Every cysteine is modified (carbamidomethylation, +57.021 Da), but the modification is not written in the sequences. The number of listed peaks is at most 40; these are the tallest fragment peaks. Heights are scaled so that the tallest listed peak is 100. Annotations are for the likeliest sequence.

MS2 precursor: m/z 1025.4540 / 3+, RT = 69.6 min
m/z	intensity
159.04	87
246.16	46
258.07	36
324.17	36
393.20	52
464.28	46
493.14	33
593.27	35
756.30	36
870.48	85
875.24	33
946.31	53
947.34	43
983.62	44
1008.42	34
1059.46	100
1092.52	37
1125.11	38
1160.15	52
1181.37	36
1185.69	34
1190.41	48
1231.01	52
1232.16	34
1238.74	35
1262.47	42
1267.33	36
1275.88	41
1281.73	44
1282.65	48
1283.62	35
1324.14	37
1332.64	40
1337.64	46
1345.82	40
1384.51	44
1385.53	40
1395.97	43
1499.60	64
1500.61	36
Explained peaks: 246.16 -> y2 | 393.20 -> y3 | 464.28 -> y4 | 593.27 -> y5 | 756.30 -> y6 | 870.48 -> y7 | 983.62 -> y8 | 1384.51 -> y12 | 1499.60 -> y13 | 1008.42 -> y18^2 | 324.17 -> b5^2 | 875.24 -> b7 | 946.31 -> b8 | 1059.46 -> b9 | 1190.41 -> b10 | 1160.15 -> b21^2 | 1385.53 -> y12 iso1 | 1500.61 -> y13 iso1
Best candidate: MKEEEVEALMAGQEDSN[-17.0265]GCINYEAFVK (possible); MKEEEVEALMAGQ[-17.0265]EDSNGCINYEAFVK (unlikely)
The site of the modification is ambiguous.

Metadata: Origin (species): Homo sapiens. Sample details: material: skeletal muscle biopsy; clinical group: healthy (no neuromuscular disorder); extract: whole tissue protein lysate, tryptic digest. Digestion: trypsin. Acquired on Orbitrap Fusion Lumos with HCD. Fragment masses are of low resolution, good to about 0.5 m/z.